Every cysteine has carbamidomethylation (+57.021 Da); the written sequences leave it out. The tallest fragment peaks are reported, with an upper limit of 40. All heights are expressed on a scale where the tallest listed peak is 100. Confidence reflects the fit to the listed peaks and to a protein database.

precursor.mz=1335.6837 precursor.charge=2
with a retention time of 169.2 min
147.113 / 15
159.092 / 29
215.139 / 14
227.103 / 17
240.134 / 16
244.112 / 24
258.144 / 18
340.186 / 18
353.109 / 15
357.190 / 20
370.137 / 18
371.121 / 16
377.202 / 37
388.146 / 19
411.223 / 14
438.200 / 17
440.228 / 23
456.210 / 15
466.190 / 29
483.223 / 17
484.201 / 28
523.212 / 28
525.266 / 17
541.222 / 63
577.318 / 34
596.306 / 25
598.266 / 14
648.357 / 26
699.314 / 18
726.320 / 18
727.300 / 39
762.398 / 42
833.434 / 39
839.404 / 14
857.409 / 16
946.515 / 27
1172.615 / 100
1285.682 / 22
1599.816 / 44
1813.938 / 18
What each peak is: y(1) +K 147.113 | y(3) +TE 377.202 | y(5) +SL 577.318 | y(6) +A 648.357 | y(7) +N 762.398 | y(8) +A 833.434 | y(9) +L 946.515 | y(11) +PE 1172.615 | y(15) 1599.816 | y(17) +TI 1813.938 | b(4) 388.146 | b(8) 857.409 | y(2)-H2O 258.144 | b(4)-H2O 370.137 | b(4)-NH3 371.121 | b(5)-H2O 483.223 | b(5)-NH3 484.201 | b(6)-NH3 541.222 | b(7)-H2O 726.320 | b(7)-NH3 727.300 | b(8)-H2O 839.404 | int IT 215.139 | int PE 227.103 | int ELP 340.186 | int LGW 357.190 | int PELA 411.223 | int PELAN 525.266 | int PELANA 596.306 | Imm-W 159.092
What it could be:
  QDGSLGWITIGQELPELANASLTEK, probability 0.99
Modified residues: none | Monoisotopic mass: 2669.3548 Da | Precursor error: -0.7 ppm | Backbone bonds with an ion: 11 of 24 | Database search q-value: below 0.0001 | Protein: Periplasmic chaperone PpiD (ppiD, B4EU57) | Position in protein: 313-337 | Taxon: Proteus mirabilis | Observed mass: 2669.353 Da | Order taken from the database: Q1-S4, L5-I8, T9-I10, G11-L14, P15-E16, S21-L22, T23-E24

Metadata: Organisms in this study: Candida albicans and Proteus mirabilis HI4320. Conditions of this sample: strain: HI4320; medium: KBM cell culture medium; treatment: none (unconditioned medium); time: 5 h. Digestion enzyme: trypsin. These spectra were measured on Q Exactive HF.